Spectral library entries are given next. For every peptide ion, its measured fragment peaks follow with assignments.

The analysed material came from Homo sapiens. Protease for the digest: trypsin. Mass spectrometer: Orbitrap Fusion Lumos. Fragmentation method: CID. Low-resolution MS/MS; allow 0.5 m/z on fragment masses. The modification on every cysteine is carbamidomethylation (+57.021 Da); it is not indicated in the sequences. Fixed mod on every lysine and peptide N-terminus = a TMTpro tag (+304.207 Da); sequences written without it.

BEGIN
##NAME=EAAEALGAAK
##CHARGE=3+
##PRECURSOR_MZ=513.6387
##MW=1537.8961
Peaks
544.78 ... 100% (b9(2+))
473.78 ... 90% (b7(2+))
451.35 ... 78% (y1)
545.31 ... 45%
522.37 ... 34% (y2)
474.28 ... 32%
445.29 ... 31% (b6(2+))
650.39 ... 14% (y4)
452.36 ... 12% (y1 iso1)
388.54 ... 9% (b5(2+))
445.79 ... 8%
593.36 ... 7% (y3)
523.41 ... 6% (y2 iso1)
402.32 ... 6%
507.64 ... 6%
776.44 ... 6% (b5)
492.57 ... 5%
651.31 ... 4% (y4 iso1)
545.99 ... 4%
368.76 ... 4%
474.95 ... 3%
436.31 ... 3% (b6-H2O(2+))
488.34 ... 3%
632.46 ... 3% (y4-H2O)
450.30 ... 3%
504.82 ... 3%
803.43 ... 2%
508.09 ... 2%
736.46 ... 2%
544.17 ... 2%
473.22 ... 2%
464.83 ... 2%
504.18 ... 2%
492.97 ... 2%
389.14 ... 2%
777.47 ... 2% (b5 iso1)
382.27 ... 2%
564.46 ... 2%
495.74 ... 1%
535.75 ... 1%
END
Certainty: 99%